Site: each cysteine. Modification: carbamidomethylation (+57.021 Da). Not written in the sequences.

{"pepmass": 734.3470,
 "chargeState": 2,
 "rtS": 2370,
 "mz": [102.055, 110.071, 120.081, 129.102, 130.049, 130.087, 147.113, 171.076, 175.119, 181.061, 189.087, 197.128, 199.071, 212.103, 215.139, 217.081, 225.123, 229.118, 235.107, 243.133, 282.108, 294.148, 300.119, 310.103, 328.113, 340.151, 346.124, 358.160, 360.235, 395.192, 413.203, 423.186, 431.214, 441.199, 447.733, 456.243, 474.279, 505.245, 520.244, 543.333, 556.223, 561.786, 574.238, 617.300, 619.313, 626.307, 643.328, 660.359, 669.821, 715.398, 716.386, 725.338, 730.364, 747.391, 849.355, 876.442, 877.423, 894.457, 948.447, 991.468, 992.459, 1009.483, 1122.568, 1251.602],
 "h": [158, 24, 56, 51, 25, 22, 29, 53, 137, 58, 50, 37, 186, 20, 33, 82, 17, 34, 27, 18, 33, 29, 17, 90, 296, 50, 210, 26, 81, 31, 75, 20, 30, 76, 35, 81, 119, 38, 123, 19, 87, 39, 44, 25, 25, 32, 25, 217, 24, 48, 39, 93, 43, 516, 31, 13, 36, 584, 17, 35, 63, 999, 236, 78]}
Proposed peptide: ESEIDFSWNGKR
Assignment confidence: almost certain
Modifications: none; Explained intensity: 83%; Backbone bonds with an ion: 10 of 11; Organism: Sordaria macrospora; Order not fixed by the main ion series: G10-K11
Annotation: a1 (102.055), imm. F (120.081), y1 (175.119), a2 (189.087), b2-H2O (199.071), EI-CO internal (215.139), b2 (217.081), EI-H2O internal (225.123), ID internal (229.118), FS internal (235.107), EI internal (243.133), b3-H2O (328.113), EID-H2O internal (340.151), b3 (346.124), EID internal (358.160), y3 (360.235), b4-H2O (441.199), y7^2+ (447.733), y4 (474.279), y8^2+ (505.245), b5-H2O (556.223), y9^2+ (561.786), b5 (574.238), y10-H2O^2+ (617.300), y10^2+ (626.307), y5-NH3 (643.328), y5 (660.359), y11^2+ (669.821), prec-H2O^2+ (725.338), y6-NH3 (730.364), y6 (747.391), y7-H2O (876.442), y7-NH3 (877.423), y7 (894.457), y8-H2O (991.468), y8-NH3 (992.459), y8 (1009.483), y9 (1122.568), y10 (1251.602)

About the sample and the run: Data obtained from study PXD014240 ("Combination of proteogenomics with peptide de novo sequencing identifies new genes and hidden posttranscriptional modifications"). Biological source: Sordaria macrospora. Conditions of this sample: strain: R19027 (wild type); genotype: wild type; genome: PRJNA391581; material: mycelium; time: 7 days; medium: BMM liquid medium; method: trypsin digestion, pH 8. The digestion used trypsin.